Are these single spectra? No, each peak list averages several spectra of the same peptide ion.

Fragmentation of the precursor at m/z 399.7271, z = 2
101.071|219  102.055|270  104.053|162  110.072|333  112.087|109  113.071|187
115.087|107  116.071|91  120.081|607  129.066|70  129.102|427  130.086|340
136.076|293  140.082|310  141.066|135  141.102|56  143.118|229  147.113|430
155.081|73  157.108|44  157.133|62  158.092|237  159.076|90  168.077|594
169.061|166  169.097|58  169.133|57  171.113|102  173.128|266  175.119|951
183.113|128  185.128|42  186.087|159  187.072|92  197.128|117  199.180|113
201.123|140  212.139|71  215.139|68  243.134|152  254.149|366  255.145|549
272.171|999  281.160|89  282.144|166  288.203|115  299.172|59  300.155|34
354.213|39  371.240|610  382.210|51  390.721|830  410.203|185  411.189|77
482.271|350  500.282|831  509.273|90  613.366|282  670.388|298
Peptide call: QGIEVPR
Probability: 0.99
Modified residues: none
Elemental formula: C34H59N11O11
Calculated mass: 797.4396 Da
Order taken from the database: none
Peak assignments: y1 +R 175.119, y2 +P 272.171, y3 +V 371.240, y4 +E 500.282, y5 +I 613.366, y6 +G 670.388, b2 +QG 186.087, b3 +I 299.172, y1-H2O 157.108, y2-NH3 255.145, y3-NH3 354.213, y4-H2O 482.271, b2-H2O 168.077, b2-NH3 169.061, b3-H2O 281.160, b3-NH3 282.144, b4-H2O 410.203, b4-NH3 411.189, b5-H2O 509.273, a1 101.071, a2 158.092, parent-H2O++ 390.721, internal GI-CO 143.118, internal VP-CO 169.133, internal GI 171.113, internal VP 197.128, internal IE-CO 215.139, internal IE 243.134, internal GIE 300.155, imm. E 102.055, imm. R-NH3 112.087

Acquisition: Derived from Escherichia coli. Fragmentation: HCD.